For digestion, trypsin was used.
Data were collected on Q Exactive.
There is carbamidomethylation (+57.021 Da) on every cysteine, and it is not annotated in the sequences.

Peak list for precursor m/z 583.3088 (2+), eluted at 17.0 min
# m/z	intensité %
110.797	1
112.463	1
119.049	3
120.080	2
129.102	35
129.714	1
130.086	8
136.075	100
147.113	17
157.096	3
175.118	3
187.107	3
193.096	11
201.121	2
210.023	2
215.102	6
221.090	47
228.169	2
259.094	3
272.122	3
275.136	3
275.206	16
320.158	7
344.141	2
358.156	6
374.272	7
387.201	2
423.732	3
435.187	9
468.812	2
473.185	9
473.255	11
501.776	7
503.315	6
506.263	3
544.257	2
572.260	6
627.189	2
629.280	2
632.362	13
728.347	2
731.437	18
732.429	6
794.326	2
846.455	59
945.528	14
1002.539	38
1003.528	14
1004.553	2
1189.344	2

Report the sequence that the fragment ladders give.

The precursor at m/z 583.3088 with charge 2+ has a neutral mass of 1164.603 Da.

y series (read from the C-terminus; start 19.018, water plus a proton):
y1 147.113: +128.095 = K
y2 275.206: +128.093 = K
y3 374.272: +99.066 = V
y4 503.315: +129.043 = E
y5 632.362: +129.047 = E
y6 731.437: +99.075 = V
y7 846.455: +115.018 = D
y8 945.528: +99.073 = V
y9 1002.539: +57.011 = G
Step from the final y ion to the whole peptide (MH+): 163.07 = Y

The b series goes from the N-terminus, and its starting value is a proton (1.007):
b2 221.090: +220.083 = a gap, perhaps G + Y
b3 320.158: +99.068 = V
b4 435.187: +115.029 = D

With a calculated mass of 1164.603 Da, YGVDVEEVKK is the matched peptide.

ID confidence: 0.99
Assignments: 129.102 y1-H2O, 130.086 y1-NH3, 136.075 imm. Y, 147.113 y1, 157.096 GV internal, 187.107 VD-CO internal, 193.096 a2, 215.102 VD internal, 221.090 b2, 228.169 VK internal, 259.094 EE internal, 272.122 GVD internal, 275.206 y2, 320.158 b3, 374.272 y3, 423.732 y7(2+), 435.187 b4, 473.185 DVEE internal, 501.776 y9(2+), 503.315 y4, 632.362 y5, 731.437 y6, 846.455 y7, 945.528 y8, 1002.539 y9